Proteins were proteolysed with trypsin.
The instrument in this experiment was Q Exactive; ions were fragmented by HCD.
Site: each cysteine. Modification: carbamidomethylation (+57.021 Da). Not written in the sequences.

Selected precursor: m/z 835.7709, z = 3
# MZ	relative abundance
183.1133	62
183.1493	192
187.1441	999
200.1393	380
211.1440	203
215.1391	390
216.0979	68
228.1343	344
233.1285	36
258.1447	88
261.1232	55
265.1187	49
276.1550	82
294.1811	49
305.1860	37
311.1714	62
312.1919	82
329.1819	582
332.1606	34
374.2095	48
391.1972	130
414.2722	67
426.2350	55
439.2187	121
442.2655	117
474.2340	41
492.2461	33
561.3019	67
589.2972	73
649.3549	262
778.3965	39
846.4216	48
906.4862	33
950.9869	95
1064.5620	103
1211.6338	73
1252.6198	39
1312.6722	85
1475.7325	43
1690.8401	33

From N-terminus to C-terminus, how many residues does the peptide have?
The peptide has 21 residues.

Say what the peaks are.
276.1550 (y2), 439.2187 (y3), 649.3549 (y5), 778.3965 (y6), 906.4862 (y7), 1064.5620 (y9), 1211.6338 (y10), 1312.6722 (y11), 1475.7325 (y12), 1690.8401 (y14), 950.9869 (y16^2), 215.1391 (b2), 329.1819 (b3), 442.2655 (b4), 258.1447 (y2-18), 311.1714 (b3-18), 187.1441 (a2), 414.2722 (a4), 183.1493 (PL-28 internal), 200.1393 (IN-28 internal), 211.1440 (PL internal), 216.0979 (TN internal), 228.1343 (IN internal), 233.1285 (YP-28 internal), 261.1232 (YP internal), 265.1187 (YT internal), 294.1811 (PLT-18 internal), 312.1919 (PLT internal), 374.2095 (LYP internal), 391.1972 (NLY internal), 426.2350 (PLTN internal), 492.2461 (LTNY internal), 589.2972 (PLTNY internal)

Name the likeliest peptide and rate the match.
* TINLYPLTNYTFGTKEPLYEK, confident, 99%

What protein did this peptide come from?
Cleavage and polyadenylation specificity factor subunit 5 (Nudt21, Q9CQF3), residues 36 to 56.

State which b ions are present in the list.
b2, b3 and b4.